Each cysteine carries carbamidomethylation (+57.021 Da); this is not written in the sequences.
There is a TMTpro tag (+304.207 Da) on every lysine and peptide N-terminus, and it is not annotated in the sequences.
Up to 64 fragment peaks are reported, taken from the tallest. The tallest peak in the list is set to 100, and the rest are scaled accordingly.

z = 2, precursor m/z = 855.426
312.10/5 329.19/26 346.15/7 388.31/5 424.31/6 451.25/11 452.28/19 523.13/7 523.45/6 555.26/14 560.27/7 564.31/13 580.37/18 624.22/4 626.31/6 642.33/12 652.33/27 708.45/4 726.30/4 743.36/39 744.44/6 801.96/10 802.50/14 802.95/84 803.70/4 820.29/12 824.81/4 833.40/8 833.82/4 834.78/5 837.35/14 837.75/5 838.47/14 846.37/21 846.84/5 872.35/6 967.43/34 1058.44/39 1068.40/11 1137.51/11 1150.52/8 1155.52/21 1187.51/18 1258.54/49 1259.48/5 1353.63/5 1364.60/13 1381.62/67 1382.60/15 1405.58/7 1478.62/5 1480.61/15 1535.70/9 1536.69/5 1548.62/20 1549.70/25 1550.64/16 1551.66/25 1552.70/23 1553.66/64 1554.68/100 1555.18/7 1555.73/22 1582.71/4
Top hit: FAEWETSPEPGR, probability 0.99
PTMs: only the fixed ones | Bonds covered: 10 of 11 | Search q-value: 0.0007 | Protein: Putative secreted protein (KY5_0310c, A0A291Q1F6) | Protein's organism: Streptomyces formicae | Measured neutral mass: 1708.837 Da | Termini: one end was not made by the enzyme | Residues whose order the peaks leave open: P8-E9
Peak labels:
312.10/5 [y3-NH3] 329.19/26 [y3] 346.15/7 [none] 388.31/5 [none] 424.31/6 [a1] 451.25/11 [none] 452.28/19 [b1] 523.13/7 [none] 523.45/6 [b2] 555.26/14 [y5] 560.27/7 [none] 564.31/13 [none] 580.37/18 [none] 624.22/4 [none] 626.31/6 [none] 642.33/12 [y6] 652.33/27 [b3] 708.45/4 [none] 726.30/4 [y7-NH3] 743.36/39 [y7] 744.44/6 [y7 M+1] 801.96/10 [none] 802.50/14 [none] 802.95/84 [none] 803.70/4 [none] 820.29/12 [b4-H2O] 824.81/4 [none] 833.40/8 [none] 833.82/4 [none] 834.78/5 [none] 837.35/14 [none] 837.75/5 [none] 838.47/14 [b4] 846.37/21 [precursor-H2O^2+] 846.84/5 [none] 872.35/6 [y8] 967.43/34 [b5] 1058.44/39 [y9] 1068.40/11 [b6] 1137.51/11 [b7-H2O] 1150.52/8 [none] 1155.52/21 [b7] 1187.51/18 [y10] 1258.54/49 [y11] 1259.48/5 [y11 M+1] 1353.63/5 [a9] 1364.60/13 [none] 1381.62/67 [b9] 1382.60/15 [b9 M+1] 1405.58/7 [none] 1478.62/5 [b10] 1480.61/15 [none] 1535.70/9 [b11] 1536.69/5 [b11 M+1] 1548.62/20 [none] 1549.70/25 [none] 1550.64/16 [none] 1551.66/25 [none] 1552.70/23 [none] 1553.66/64 [none] 1554.68/100 [none] 1555.18/7 [none] 1555.73/22 [none] 1582.71/4 [none]

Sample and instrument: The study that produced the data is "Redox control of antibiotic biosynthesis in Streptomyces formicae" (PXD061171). Species sampled: Streptomyces formicae. The digesting enzyme was trypsin. Instrument = Orbitrap Eclipse; fragmentation = CID. Fragment m/z values are accurate only to about 0.5.